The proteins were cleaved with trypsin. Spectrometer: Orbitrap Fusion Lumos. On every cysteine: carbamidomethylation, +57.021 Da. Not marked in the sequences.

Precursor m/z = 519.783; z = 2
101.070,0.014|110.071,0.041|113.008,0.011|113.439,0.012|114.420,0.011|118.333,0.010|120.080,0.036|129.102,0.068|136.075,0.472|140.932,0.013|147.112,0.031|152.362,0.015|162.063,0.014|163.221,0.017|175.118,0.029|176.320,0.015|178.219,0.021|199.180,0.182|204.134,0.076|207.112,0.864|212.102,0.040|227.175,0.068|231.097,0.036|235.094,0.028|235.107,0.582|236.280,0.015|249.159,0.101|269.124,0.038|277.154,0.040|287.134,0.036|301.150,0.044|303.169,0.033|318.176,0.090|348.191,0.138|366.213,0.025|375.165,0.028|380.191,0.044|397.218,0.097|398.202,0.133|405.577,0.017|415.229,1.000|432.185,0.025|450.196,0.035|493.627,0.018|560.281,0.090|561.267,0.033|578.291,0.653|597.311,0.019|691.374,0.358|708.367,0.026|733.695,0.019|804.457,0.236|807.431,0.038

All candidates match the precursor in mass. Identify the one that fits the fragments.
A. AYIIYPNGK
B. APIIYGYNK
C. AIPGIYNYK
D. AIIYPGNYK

Candidate A: AYIIYPNGK. Count of matched b and y ions: 9 for A, 1 for B, 1 for C and 2 for D.

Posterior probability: 99%
Peak annotations: [(415.229, "y4"), (207.112, "a2"), (578.291, "y5"), (235.107, "b2"), (136.075, "Y immonium"), (691.374, "y6"), (804.457, "y7"), (199.180, "internal-II-CO"), (348.191, "b3"), (398.202, "y4-NH3"), (249.159, "internal-YI-CO"), (397.218, "y4-H2O"), (318.176, "y3"), (204.134, "y2"), (129.102, "y1-H2O"), (227.175, "internal-II"), (301.150, "y3-NH3"), (277.154, "internal-YI"), (212.102, "internal-PN"), (269.124, "internal-PNG"), (561.267, "y5-NH3"), (147.112, "y1"), (375.165, "internal-YPN"), (432.185, "internal-YPNG")]